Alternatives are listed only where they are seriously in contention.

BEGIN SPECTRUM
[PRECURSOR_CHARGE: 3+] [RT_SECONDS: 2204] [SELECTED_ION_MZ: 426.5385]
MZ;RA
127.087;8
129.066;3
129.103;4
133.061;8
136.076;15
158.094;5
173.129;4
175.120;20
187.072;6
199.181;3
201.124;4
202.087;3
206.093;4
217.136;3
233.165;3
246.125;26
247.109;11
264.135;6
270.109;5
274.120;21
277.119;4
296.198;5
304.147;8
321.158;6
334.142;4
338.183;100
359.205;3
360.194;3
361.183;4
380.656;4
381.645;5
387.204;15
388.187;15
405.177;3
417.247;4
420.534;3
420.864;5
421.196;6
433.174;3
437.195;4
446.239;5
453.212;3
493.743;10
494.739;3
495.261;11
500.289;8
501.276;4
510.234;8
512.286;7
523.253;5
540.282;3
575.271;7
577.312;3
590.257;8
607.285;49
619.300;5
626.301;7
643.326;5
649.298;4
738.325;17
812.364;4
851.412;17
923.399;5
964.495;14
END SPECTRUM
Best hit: none found

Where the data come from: Biological source: Homo sapiens. The sample: material: lens fiber cells; extract: urea-insoluble fraction. The sample was digested using trypsin. Fragmentation: HCD; instrument: Q Exactive.